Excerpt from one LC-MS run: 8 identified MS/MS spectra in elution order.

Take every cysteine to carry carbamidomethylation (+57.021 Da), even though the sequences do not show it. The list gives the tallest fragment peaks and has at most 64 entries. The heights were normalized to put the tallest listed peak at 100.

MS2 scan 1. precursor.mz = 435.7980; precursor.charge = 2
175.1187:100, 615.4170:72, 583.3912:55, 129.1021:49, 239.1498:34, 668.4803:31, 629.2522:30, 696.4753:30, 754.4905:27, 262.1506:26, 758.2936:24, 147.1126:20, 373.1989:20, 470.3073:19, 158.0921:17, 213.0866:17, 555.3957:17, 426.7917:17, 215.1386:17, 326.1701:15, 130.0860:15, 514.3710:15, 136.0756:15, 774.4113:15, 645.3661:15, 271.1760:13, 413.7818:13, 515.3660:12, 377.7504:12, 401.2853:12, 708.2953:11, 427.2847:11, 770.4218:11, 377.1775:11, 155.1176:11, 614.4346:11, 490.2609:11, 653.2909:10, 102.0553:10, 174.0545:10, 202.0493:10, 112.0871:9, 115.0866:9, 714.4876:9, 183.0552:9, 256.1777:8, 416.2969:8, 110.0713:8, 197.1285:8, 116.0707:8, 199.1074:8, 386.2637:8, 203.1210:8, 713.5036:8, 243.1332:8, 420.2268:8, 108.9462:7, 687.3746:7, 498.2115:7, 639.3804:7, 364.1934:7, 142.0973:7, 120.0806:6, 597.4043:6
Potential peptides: {"VRTIIIR": 0.99}
Ions assigned:
immonium R-NH3: 112.0871
y1-NH3: 158.0921
y1: 175.1187
int TI-H2O: 197.1285
int TI: 215.1386
b2-NH3: 239.1498
b2: 256.1777
y2-NH3: 271.1760
y6-NH3^2+: 377.7504
y6^2+: 386.2637
y3: 401.2853
p-H2O^2+: 426.7917
p-NH3^2+: 427.2847
b4: 470.3073
y4: 514.3710
a5: 555.3957
b5: 583.3912
y5-H2O: 597.4043
y5: 615.4170
a6: 668.4803
b6: 696.4753
y6-NH3: 754.4905

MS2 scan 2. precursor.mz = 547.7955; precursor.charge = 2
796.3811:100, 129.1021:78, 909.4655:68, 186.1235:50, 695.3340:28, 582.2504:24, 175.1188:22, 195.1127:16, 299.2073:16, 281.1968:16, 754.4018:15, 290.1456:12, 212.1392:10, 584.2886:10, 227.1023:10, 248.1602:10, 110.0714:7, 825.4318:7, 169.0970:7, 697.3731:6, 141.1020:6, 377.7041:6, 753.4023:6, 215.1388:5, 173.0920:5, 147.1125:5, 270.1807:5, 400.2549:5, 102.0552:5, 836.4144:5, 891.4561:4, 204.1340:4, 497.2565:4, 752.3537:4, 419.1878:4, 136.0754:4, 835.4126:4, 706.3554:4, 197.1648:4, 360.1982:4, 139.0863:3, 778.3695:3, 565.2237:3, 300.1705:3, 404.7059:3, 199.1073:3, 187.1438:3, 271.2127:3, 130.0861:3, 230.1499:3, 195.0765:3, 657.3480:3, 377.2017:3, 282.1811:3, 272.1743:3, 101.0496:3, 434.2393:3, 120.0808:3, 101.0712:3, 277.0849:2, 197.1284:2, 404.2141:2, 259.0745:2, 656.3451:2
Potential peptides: {"GKITLYEDR": 0.99}
Ions assigned:
immonium E: 102.0552
immonium Y: 136.0754
b2-NH3: 169.0970
y1: 175.1188
b2: 186.1235
int IT-CO: 187.1438
int IT-H2O: 197.1284
int IT: 215.1388
a3: 271.2127
b3-H2O: 281.1968
b3-NH3: 282.1811
y2: 290.1456
b3: 299.2073
b4: 400.2549
y3: 419.1878
y4-NH3: 565.2237
y4: 582.2504
y5: 695.3340
y6-H2O: 778.3695
y6: 796.3811
y7-H2O: 891.4561
y7: 909.4655

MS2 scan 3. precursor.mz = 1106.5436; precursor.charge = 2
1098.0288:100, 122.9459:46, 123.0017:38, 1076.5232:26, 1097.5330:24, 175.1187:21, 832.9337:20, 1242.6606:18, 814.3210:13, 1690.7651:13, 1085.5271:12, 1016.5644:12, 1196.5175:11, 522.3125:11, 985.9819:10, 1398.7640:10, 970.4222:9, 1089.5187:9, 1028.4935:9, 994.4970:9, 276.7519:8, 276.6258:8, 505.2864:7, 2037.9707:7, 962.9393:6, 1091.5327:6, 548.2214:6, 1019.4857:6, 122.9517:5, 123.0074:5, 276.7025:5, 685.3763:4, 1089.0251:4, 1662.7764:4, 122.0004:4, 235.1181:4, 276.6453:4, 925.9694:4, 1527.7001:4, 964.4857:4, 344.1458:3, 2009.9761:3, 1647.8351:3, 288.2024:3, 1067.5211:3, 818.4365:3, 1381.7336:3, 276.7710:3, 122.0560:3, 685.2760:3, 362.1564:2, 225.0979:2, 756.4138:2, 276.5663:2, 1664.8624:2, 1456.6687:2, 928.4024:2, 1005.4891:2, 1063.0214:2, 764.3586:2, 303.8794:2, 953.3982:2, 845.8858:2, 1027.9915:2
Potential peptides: {"SHHGEHERPEFIAYPHLR": 0.99}
Ions assigned:
y1: 175.1187
b2: 225.0979
int PH: 235.1181
y2: 288.2024
b3-H2O: 344.1458
b3: 362.1564
y4-NH3: 505.2864
y4: 522.3125
b5: 548.2214
b6: 685.2760
y5: 685.3763
y6: 756.4138
b13^2+: 764.3586
b7: 814.3210
y13^2+: 832.9337
b14^2+: 845.8858
y15^2+: 925.9694
b8-NH3: 953.3982
b16^2+: 962.9393
b8: 970.4222
y16-NH3^2+: 985.9819
y16^2+: 994.4970
y8: 1016.5644
b17^2+: 1019.4857
y17^2+: 1063.0214
p-H2O^2+: 1097.5330
p-NH3^2+: 1098.0288
b10: 1196.5175
y10: 1242.6606
y11-NH3: 1381.7336
y11: 1398.7640
b12: 1456.6687
b13: 1527.7001
y13-NH3: 1647.8351
a14: 1662.7764
y13: 1664.8624
b14: 1690.7651
a17: 2009.9761
b17: 2037.9707

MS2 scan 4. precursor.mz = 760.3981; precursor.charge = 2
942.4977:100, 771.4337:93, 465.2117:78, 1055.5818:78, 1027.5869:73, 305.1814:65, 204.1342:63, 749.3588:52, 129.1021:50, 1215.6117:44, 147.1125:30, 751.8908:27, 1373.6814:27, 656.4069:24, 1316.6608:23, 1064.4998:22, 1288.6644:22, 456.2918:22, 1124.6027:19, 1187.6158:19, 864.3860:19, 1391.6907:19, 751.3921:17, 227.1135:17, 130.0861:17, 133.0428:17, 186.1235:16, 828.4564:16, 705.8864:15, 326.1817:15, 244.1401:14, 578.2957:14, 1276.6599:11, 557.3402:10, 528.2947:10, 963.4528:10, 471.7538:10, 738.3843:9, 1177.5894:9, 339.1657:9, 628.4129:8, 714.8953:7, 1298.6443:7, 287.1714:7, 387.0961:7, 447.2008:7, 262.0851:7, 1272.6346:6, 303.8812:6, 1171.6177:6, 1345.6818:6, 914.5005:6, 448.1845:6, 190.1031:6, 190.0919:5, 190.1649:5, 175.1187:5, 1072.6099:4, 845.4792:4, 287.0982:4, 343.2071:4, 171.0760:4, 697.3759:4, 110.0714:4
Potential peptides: {"SRVITVDGNICTGK": 0.99}
Ions assigned:
y1-H2O: 129.1021
y1-NH3: 130.0861
immonium C(cam): 133.0428
y1: 147.1125
y2-H2O: 186.1235
y2: 204.1342
b2-NH3: 227.1135
b2: 244.1401
int CT: 262.0851
int DGN: 287.0982
y3-H2O: 287.1714
y3: 305.1814
b3-NH3: 326.1817
b3: 343.2071
y4-H2O: 447.2008
y4-NH3: 448.1845
b4: 456.2918
y4: 465.2117
b9^2+: 471.7538
b10^2+: 528.2947
b5: 557.3402
y5: 578.2957
a6: 628.4129
b6: 656.4069
y7: 749.3588
p-H2O^2+: 751.3921
p-NH3^2+: 751.8908
b7: 771.4337
b8: 828.4564
y8: 864.3860
a9: 914.5005
b9: 942.4977
y9: 963.4528
a10: 1027.5869
b10: 1055.5818
y10: 1064.4998
y11: 1177.5894
a11: 1187.6158
b11: 1215.6117
y12: 1276.6599
a12: 1288.6644
b12-H2O: 1298.6443
b12: 1316.6608
a13: 1345.6818
b13: 1373.6814

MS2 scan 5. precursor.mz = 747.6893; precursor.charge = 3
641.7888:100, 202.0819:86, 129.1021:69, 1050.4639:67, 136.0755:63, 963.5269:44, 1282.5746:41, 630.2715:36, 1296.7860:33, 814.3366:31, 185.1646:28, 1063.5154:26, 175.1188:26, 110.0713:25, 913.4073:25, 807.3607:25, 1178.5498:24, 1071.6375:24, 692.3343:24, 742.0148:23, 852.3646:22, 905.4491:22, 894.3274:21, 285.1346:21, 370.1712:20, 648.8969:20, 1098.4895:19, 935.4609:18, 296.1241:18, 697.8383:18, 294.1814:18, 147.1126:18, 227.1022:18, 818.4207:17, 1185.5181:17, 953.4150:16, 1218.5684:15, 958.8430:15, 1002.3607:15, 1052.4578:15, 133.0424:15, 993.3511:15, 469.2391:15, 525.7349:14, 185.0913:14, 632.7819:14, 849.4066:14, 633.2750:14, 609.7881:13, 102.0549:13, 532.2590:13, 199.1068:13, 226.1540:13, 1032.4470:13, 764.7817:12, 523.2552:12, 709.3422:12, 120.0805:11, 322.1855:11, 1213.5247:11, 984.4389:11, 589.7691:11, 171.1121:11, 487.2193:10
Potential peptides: {"DGDRYSLKQDGTSCELQIR": 0.90}
Ions assigned:
immonium E: 102.0549
immonium C(cam): 133.0424
immonium Y: 136.0755
y1: 175.1188
b9-H2O^2+: 523.2552
b9^2+: 532.2590
b10^2+: 589.7691
y12-NH3^2+: 709.3422
p-NH3^3+: 742.0148
b7: 807.3607
y6: 818.4207
y7: 905.4491
b16^2+: 913.4073
b8: 935.4609
b9: 1063.5154
b10: 1178.5498

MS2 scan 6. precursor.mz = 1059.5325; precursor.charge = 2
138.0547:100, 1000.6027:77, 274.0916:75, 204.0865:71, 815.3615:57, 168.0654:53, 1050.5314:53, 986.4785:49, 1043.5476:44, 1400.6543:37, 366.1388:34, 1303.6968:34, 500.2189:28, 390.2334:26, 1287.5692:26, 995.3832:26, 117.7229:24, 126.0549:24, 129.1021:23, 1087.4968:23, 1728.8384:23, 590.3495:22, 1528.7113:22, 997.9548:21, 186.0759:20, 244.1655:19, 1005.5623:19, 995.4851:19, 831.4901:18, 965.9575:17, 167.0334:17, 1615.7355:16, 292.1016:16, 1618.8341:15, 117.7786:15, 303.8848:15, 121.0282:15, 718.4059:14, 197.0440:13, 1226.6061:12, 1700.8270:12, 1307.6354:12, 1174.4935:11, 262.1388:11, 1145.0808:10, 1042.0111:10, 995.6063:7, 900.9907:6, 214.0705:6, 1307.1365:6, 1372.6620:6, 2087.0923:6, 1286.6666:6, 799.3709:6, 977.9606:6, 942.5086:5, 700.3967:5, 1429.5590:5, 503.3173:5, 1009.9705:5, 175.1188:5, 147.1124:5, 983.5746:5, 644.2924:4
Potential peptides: {"GNRGDSIDQCALIQSIKDK": 0.99}
Ions assigned:
y1-H2O: 129.1021
y1: 147.1124
y2: 262.1388
y3: 390.2334
b5: 500.2189
y4: 503.3173
y5: 590.3495
b12^2+: 644.2924
y6-H2O: 700.3967
y6: 718.4059
b15-H2O^2+: 799.3709
b8: 815.3615
y7: 831.4901
b18-NH3^2+: 977.9606
b18^2+: 986.4785
p-H2O^2+: 1050.5314
b11: 1174.4935
y11-NH3: 1286.6666
b12: 1287.5692
y11: 1303.6968
a13: 1372.6620
b13: 1400.6543
b14: 1528.7113
b15: 1615.7355
y14: 1618.8341
a16: 1700.8270
b16: 1728.8384

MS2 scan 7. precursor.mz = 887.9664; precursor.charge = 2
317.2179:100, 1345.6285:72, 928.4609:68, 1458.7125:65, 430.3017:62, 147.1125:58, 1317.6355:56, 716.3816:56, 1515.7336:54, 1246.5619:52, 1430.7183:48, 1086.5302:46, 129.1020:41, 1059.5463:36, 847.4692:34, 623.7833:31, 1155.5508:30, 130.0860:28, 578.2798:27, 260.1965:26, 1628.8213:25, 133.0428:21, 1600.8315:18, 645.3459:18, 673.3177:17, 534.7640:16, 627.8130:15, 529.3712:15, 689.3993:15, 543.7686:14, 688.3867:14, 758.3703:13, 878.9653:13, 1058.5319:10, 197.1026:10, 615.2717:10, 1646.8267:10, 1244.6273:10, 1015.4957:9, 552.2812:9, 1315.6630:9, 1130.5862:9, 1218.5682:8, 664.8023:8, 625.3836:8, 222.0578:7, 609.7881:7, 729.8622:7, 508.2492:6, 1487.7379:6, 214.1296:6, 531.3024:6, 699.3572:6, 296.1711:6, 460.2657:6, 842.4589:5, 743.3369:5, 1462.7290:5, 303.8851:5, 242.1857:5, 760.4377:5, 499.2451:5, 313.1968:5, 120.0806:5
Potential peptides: {"GRVFANAPDSACVIGLK": 0.99}
Ions assigned:
immonium F: 120.0806
y1-H2O: 129.1020
y1-NH3: 130.0860
immonium C(cam): 133.0428
y1: 147.1125
b2-NH3: 197.1026
b2: 214.1296
y2-H2O: 242.1857
y2: 260.1965
b3-NH3: 296.1711
b3: 313.1968
y3: 317.2179
y4: 430.3017
b4: 460.2657
b10-H2O^2+: 499.2451
b10^2+: 508.2492
y5: 529.3712
b5: 531.3024
b11-H2O^2+: 534.7640
b11^2+: 543.7686
b12-NH3^2+: 615.2717
b12^2+: 623.7833
b6: 645.3459
b13-NH3^2+: 664.8023
b13^2+: 673.3177
a7: 688.3867
y6: 689.3993
b7-NH3: 699.3572
b7: 716.3816
b14^2+: 729.8622
b15^2+: 758.3703
y7: 760.4377
y8: 847.4692
p-H2O^2+: 878.9653
b9: 928.4609
b10: 1015.4957
a11: 1058.5319
y10: 1059.5463
b11: 1086.5302
y11: 1130.5862
a12: 1218.5682
y12: 1244.6273
b12: 1246.5619
y13: 1315.6630
a13: 1317.6355
b13: 1345.6285
a14: 1430.7183
b14: 1458.7125
y14: 1462.7290
a15: 1487.7379
b15: 1515.7336
a16: 1600.8315
b16: 1628.8213

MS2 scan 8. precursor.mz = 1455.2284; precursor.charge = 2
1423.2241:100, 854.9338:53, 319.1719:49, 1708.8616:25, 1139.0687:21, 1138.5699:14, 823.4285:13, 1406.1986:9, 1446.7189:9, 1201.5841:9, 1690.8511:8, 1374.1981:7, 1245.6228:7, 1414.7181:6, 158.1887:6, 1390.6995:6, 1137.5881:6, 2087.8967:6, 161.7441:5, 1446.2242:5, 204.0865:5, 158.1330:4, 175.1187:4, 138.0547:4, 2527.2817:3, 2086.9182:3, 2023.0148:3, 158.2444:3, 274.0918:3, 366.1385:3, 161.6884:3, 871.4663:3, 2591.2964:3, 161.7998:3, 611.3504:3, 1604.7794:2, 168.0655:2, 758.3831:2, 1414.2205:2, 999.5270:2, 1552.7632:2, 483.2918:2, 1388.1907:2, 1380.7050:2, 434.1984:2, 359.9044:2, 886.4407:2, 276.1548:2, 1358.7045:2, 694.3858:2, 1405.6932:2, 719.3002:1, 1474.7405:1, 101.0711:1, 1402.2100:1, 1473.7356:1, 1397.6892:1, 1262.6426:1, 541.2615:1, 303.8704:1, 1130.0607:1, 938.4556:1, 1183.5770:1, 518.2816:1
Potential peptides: {"LVQAAQM(ox)LQSDPYSVPARDYLIDGSR": 0.90}
Ions assigned:
immonium Q: 101.0711
y1: 175.1187
y3: 319.1719
y4: 434.1984
b5: 483.2918
b6: 611.3504
b7-CH4SO: 694.3858
b7: 758.3831
y7: 823.4285
y15^2+: 854.9338
b8: 871.4663
y8: 938.4556
b9: 999.5270
b11-CH4SO: 1137.5881
b11-H2O: 1183.5770
b11: 1201.5841
y11-NH3: 1245.6228
y11: 1262.6426
p-CH4SO^2+: 1423.2241
p-H2O^2+: 1446.2242
p-NH3^2+: 1446.7189
y15-H2O: 1690.8511
y15: 1708.8616
b19-CH4SO: 2023.0148
b23-CH4SO: 2527.2817
b23: 2591.2964

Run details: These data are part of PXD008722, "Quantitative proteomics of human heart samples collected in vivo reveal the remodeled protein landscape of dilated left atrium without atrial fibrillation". Organism: Homo sapiens. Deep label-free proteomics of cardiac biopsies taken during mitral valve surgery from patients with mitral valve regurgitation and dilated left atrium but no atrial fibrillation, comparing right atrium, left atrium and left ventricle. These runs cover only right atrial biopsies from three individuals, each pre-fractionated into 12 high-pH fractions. The protease here was trypsin. Instrument and fragmentation method: Q Exactive, HCD.